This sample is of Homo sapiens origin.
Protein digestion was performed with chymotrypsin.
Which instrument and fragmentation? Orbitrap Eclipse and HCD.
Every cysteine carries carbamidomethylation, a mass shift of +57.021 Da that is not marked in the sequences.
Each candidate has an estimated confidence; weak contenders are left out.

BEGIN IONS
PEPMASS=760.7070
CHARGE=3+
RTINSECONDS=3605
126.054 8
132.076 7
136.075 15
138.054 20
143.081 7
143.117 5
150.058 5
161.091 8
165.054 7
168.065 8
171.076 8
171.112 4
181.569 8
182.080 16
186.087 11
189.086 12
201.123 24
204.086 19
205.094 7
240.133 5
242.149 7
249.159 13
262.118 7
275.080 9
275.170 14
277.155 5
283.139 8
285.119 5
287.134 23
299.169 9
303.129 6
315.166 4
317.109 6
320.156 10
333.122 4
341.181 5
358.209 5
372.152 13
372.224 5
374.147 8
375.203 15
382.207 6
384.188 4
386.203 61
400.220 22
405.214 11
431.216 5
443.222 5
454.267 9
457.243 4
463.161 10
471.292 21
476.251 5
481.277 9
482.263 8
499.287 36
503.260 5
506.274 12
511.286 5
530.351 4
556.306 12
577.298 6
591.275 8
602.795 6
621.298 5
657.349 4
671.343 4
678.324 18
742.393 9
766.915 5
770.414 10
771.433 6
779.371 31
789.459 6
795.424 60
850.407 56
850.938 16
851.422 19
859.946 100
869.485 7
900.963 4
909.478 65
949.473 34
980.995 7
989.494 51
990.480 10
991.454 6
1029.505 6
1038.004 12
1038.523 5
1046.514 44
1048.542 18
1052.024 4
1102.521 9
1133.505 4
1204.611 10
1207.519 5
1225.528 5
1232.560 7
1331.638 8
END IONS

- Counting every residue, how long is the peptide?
  Its length is 22 residues.

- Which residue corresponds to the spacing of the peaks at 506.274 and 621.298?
  The gap comes to 115.024. The residue that fits is aspartate (D), residue mass 115.027.

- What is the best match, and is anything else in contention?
  STNCVEGTARGVVVATGDRTVM
P(correct): 99%

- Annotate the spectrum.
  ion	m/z
internal-VA-CO	143.117
y1	150.058
a2	161.091
b2-H2O	171.076
internal-VA	171.112
b2	189.086
internal-TV	201.123
internal-NC	275.080
b3-H2O	285.119
b3	303.129
internal-NCV	374.147
b4	463.161
y4	506.274
y5	621.298
y6	678.324
y15^2+	766.915
y7	779.371
y16^2+	795.424
y8	850.407
y17-H2O^2+	850.938
y17-NH3^2+	851.422
y17^2+	859.946
y18-NH3^2+	900.963
y18^2+	909.478
y9	949.473
y19^2+	989.494
y20-NH3^2+	1038.004
y20^2+	1046.514
y10	1048.542
b11	1133.505
b12	1232.560
b13	1331.638

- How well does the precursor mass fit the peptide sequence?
  Calculated m/z: 760.7072; error: -0.3 ppm.

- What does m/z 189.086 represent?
  m/z 189.086 is due to b2, that is, the first 2 residues (ST), charge 1+.